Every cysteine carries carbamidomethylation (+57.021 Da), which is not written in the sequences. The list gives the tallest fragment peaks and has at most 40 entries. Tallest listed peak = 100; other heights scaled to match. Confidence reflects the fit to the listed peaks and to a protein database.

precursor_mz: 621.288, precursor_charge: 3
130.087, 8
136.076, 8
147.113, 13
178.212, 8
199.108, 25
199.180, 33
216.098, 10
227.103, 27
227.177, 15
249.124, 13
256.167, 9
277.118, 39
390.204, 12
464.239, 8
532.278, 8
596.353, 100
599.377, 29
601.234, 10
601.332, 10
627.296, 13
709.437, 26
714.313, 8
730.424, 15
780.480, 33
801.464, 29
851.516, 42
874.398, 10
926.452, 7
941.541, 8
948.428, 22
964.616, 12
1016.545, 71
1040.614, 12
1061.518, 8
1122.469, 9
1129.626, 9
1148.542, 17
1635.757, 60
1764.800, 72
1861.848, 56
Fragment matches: 147.113 (y1 +K); 464.239 (y4 +TSE); 627.296 (y5 +Y); 948.428 (y8 +GE(na)I); 1061.518 (y9 +I); 1148.542 (y10 +S); 1635.757 (y14); 1764.800 (y15 +E); 227.103 (b2 +PE); 601.234 (b5 +MEN); 714.313 (b6 +L); 1122.469 (b10); 130.087 (y1-NH3); 874.398 (y15-NH3 2+); 199.108 (a2); 1861.848 (prec); 136.076 (Imm-Y)
Rank 1: PEMENLSIGEIYTSEK + a sodium ion in place of a proton (+21.982 Da) (site open)
Match probability: 0.90
Neutral mass: 1860.842 Da

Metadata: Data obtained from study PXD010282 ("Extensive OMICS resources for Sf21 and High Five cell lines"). The study's record names Spodoptera frugiperda and Trichoplusia ni. Enzyme used for proteolysis: trypsin. Fragment m/z values are singly charged equivalents where a charge could be assigned, and as recorded otherwise.